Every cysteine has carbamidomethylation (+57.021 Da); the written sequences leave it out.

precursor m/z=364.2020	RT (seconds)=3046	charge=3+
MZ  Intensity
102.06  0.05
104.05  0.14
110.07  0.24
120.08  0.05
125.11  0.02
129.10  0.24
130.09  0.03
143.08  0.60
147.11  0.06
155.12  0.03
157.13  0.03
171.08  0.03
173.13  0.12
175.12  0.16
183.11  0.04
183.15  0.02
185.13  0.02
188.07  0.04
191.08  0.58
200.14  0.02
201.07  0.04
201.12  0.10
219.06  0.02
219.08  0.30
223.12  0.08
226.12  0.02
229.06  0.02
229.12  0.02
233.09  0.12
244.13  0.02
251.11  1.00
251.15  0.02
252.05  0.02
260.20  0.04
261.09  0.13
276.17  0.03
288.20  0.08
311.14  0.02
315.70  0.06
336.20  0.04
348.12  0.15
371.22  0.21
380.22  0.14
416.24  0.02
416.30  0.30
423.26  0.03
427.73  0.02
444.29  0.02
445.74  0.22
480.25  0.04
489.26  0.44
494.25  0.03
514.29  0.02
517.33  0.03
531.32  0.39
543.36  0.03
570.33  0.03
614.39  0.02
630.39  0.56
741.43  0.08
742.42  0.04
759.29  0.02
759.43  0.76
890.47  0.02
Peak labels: {"y1 +R": 175.12, "y2 +L": 288.20, "y3 +K": 416.30, "y4 +D": 531.32, "y5 +V": 630.39, "y5++": 315.70, "y6 +E": 759.43, "y6++": 380.22, "y7 +M": 890.47, "y7++": 445.74, "y8++ +S": 489.26, "b2 +LS": 201.12, "y3-NH3++": 200.14, "y4-NH3": 514.29, "y6-H2O": 741.43, "y6-H2O++": 371.22, "y8-H2O++": 480.25, "b2-H2O": 183.11, "a2": 173.13, "int SM-CO": 191.08, "int SM-H2O": 201.07, "int SM": 219.08, "int EV": 229.12, "int ME-CO": 233.09, "int DK": 244.13, "int ME": 261.09, "int SME": 348.12, "E immonium": 102.06, "M immonium": 104.05}
Match: LSMEVDKLR
Certainty: 0.99
Mods: none; Mass error: -1.0 ppm; Matched intensity: 64%; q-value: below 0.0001; Precursor neutral mass: 1089.584 Da

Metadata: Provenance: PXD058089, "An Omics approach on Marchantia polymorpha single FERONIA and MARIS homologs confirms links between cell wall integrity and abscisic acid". Sample source (organism): Marchantia polymorpha. Sample details: run type: fraction series; material: thallus with rhizoids; pooled conditions: Tak-1, Tak-2, Mpfer-1, Mpmri-1; extract: strong cation exchange fractionation; fraction: SCX fraction 8. Enzymatic digestion was performed using trypsin. Recorded with HCD fragmentation (instrument: Q Exactive Plus).